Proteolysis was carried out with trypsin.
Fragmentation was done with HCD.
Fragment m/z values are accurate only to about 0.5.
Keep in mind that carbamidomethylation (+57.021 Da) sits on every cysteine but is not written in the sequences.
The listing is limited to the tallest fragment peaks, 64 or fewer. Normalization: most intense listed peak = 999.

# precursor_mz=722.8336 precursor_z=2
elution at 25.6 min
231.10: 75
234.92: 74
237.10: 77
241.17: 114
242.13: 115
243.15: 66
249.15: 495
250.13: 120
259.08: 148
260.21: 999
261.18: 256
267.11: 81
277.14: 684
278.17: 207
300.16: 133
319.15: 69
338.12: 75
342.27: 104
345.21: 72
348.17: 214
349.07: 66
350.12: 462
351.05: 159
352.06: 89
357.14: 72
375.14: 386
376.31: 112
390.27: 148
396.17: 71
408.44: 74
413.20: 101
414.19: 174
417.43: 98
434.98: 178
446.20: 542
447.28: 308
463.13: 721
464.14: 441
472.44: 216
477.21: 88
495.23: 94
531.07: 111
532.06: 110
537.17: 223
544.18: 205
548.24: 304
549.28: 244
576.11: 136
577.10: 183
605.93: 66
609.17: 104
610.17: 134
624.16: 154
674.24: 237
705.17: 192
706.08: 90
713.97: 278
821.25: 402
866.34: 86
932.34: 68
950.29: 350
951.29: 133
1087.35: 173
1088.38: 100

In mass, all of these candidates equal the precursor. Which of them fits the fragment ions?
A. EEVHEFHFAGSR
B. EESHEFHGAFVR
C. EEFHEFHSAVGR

Choice A, EEVHEFHFAGSR. The counts of b and y ions that match are 12 for A, 4 for B and 1 for C.

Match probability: 0.99
Assigned peaks: 231.10 [a2]; 259.08 [b2]; 319.15 [y3]; 390.27 [y4]; 477.21 [b4-H2O]; 495.23 [b4]; 537.17 [y5]; 544.18 [y9(2+)]; 624.16 [b5]; 674.24 [y6]; 713.97 [p-H2O(2+)]; 821.25 [y7]; 932.34 [y8-H2O]; 950.29 [y8]; 951.29 [y8 isotope]; 1087.35 [y9]; 1088.38 [y9 isotope]